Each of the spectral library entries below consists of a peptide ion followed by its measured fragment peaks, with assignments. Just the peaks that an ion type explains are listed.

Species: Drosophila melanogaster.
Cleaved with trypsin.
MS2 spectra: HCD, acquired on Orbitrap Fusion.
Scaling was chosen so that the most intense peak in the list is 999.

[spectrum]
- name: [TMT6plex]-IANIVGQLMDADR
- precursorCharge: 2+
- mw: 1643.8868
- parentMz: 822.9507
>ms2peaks
(112.087,60) "Imm-R-NH3"
(158.092,187) "y1-NH3"
(175.119,877) "y1"
(186.087,152) "int. AN"
(187.071,76) "int. DA"
(228.134,60) "int. NI"
(230.170,999) "intact tag"
(273.119,112) "y2-NH3"
(285.156,63) "int. VGQ"
(290.145,62) "y2"
(299.171,127) "int. ANI"
(315.259,410) "a1"
(343.254,554) "b1"
(344.155,112) "y3-NH3"
(360.159,66) "int. LMD"
(361.182,757) "y3"
(398.239,61) "int. ANIV"
(414.291,265) "b2"
(459.182,86) "y4-NH3"
(476.210,87) "y4"
(500.337,69) "a3"
(528.334,527) "b3"
(607.248,67) "y5"
(613.424,219) "a4"
(641.417,492) "b4"
(712.488,67) "a5"
(740.488,209) "b5"
(797.509,214) "b6"
(814.437,100) "parent-NH3²⁺"
(897.573,107) "a7"
(905.413,183) "y8"
(925.565,302) "b7"
(1004.482,190) "y9"
(1038.648,73) "b8"
(1117.563,156) "y10"
(1231.602,98) "y11"
(1284.722,64) "b10"
(1302.644,469) "y12"
Estimated probability: 99%

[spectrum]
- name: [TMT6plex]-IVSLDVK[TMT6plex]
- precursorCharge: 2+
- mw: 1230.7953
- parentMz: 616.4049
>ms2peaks
(230.170,999) "intact tag"
(315.259,194) "a1"
(343.253,285) "b1"
(376.275,195) "y1"
(442.322,141) "b2"
(475.343,323) "y2"
(511.344,29) "b3-H2O"
(529.354,167) "b3"
(573.344,242) "y3-NH3"
(590.370,86) "y3"
(624.427,28) "b4-H2O"
(642.438,43) "b4"
(703.453,52) "y4"
(757.464,271) "b5"
(790.486,146) "y5"
(856.531,51) "b6"
(889.554,168) "y6"
Estimated probability: 99%